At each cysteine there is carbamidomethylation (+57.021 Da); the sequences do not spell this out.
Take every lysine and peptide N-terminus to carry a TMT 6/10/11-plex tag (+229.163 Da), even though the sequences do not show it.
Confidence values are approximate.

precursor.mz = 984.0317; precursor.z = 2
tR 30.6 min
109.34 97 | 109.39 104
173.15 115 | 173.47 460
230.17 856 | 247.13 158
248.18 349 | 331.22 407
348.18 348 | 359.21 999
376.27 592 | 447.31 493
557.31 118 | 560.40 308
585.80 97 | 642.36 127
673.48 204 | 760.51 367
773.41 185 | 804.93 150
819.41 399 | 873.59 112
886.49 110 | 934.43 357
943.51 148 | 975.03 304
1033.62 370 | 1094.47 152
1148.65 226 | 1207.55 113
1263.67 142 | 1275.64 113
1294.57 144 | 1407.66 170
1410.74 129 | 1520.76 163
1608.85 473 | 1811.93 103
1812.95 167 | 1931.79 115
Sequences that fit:
1. EPTFDDCISLLAK (high)
Modifications: only the fixed ones
Molecular formula: C82[13C]8H145N17[15N]2O27S
Calculated monoisotopic mass: 1966.0487 Da
Error: +0.1 ppm
Share of listed intensity explained: 73%
Backbone bonds with an ion: 11 of 12
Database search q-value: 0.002
From protein: Citrate synthase (CTHT_0010810, G0S0Q0)
Protein positions: 199-211
Precursor neutral mass: 1966.049 Da
Order taken from the database: P2-T3
What each peak is: b1+ at 359.21, whole tag at 230.17, y1+ at 376.27, y2+ at 447.31, y12+ at 1608.85, a1+ at 331.22, b5+ at 819.41, y7+ at 1033.62, y5+ at 760.51, b6+ at 934.43, y3+ at 560.40, p-H2O++ at 975.03, y8+ at 1148.65, y4+ at 673.48, b10+ at 1407.66, b11+ at 1520.76, b7+ at 1094.47, y12++ at 804.93, b9+ at 1294.57, y9+ at 1263.67, y10+ at 1410.74, b3+ at 557.31, b8+ at 1207.55, y6+ at 873.59

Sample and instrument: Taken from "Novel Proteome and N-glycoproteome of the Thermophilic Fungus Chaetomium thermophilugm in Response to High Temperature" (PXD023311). The sample analysed here came from Thermochaetoides thermophila. Digested with trypsin. Acquired on Q Exactive Plus with HCD.